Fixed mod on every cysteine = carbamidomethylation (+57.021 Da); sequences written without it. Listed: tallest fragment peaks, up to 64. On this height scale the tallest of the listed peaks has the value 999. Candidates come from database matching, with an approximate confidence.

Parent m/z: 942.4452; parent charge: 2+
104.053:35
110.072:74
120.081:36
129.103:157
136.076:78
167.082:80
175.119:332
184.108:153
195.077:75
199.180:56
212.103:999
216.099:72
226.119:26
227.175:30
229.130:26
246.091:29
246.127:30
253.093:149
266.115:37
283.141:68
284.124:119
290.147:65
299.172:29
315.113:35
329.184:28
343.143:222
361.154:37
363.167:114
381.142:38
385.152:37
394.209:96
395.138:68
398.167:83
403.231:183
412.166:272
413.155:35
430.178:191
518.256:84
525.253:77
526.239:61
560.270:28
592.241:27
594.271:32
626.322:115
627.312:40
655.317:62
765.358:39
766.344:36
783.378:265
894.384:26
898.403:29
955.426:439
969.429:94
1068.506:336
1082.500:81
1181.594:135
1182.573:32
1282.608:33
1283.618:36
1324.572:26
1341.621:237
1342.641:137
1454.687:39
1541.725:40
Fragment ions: y1 (175.119), y2 (290.147), y3 (403.231), y4 (518.256), y5 (655.317), y6 (783.378), y7 (898.403), y8 (955.426), y9 (1068.506), y10 (1181.594), y11 (1341.621), y13 (1541.725), b2 (212.103), b3 (343.143), b4 (430.178), y6-H2O (765.358), y6-NH3 (766.344), b2-NH3 (195.077), b4-H2O (412.166), b4-NH3 (413.155), b5-H2O (525.253), b5-NH3 (526.239), a2 (184.108), internal IL-CO (199.180), internal IL (227.175), internal NM (246.091), internal HD (253.093), internal SIC (361.154), Imm-M (104.053), Imm-H (110.072)
Matches:
1. PNMSICILGDQHDIDR | 0.99
Elemental formula: C77H126N24O27S2
Precursor error: +4.9 ppm
Explained intensity: 70%
Cleavages seen: 14 of 15
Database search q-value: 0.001
Protein match: Large ribosomal subunit protein uL1 (crp-74, Q7RZS0)
Protein positions: 61-76
Species: Neurospora crassa
Residues whose order the peaks leave open: P1-N2

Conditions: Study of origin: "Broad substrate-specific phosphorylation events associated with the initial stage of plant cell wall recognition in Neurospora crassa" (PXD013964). The sample was prepared from Neurospora crassa. Recorded for this sample: strain: FGSC 2489; genotype: wild type; medium: Vogel's salts, pre-grown on 2% sucrose; treatment: cellobiose; dose: 0.5%; time: 2 minute. The peptides result from digestion with trypsin. The instrument in this experiment was Q Exactive.